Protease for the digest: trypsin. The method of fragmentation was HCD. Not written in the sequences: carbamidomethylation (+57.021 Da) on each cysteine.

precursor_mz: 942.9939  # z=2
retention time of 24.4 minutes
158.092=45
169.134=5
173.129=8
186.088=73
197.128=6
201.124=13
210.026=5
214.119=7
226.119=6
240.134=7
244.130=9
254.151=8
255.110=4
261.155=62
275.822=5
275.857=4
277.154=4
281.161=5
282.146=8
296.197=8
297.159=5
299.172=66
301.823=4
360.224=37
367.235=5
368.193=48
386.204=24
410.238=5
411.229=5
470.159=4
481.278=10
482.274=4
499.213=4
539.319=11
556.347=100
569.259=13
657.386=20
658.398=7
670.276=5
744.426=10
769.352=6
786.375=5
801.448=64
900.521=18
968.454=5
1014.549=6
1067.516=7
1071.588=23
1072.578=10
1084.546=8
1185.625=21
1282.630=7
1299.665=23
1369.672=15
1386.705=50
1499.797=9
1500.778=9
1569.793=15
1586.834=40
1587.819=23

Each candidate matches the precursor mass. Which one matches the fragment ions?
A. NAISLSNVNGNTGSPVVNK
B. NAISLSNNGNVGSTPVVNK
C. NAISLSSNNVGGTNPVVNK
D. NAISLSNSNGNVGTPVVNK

B, NAISLSNNGNVGSTPVVNK. b and y ions that find a matching peak: 13 for A, 18 for B, 10 for C and 12 for D.

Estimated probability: 0.99
Interpreted peaks: y5+ = 556.35, b2+ = 186.09, b3+ = 299.17, y8+ = 801.45, y2+ = 261.16, y14+ = 1386.71, b4-H2O+ = 368.19, a2+ = 158.09, y16+ = 1586.83, y3+ = 360.22, b4+ = 386.20, y11+ = 1071.59, y13+ = 1299.67, y12+ = 1185.63, y6+ = 657.39, y9+ = 900.52, y16-NH3+ = 1569.79, y14-NH3+ = 1369.67, internal IS = 201.12, y5-NH3+ = 539.32, y7+ = 744.43, b5-H2O+ = 481.28, y15+ = 1499.80, y2-NH3+ = 244.13, b11+ = 1084.55, internal PVV = 296.20, internal IS-CO = 173.13, b3-NH3+ = 282.15, b11-NH3+ = 1067.52, y13-NH3+ = 1282.63, internal NV = 214.12, internal PV = 197.13, y10+ = 1014.55, b3-H2O+ = 281.16, internal PV-CO = 169.13, internal PVVN = 410.24, b10-NH3+ = 968.45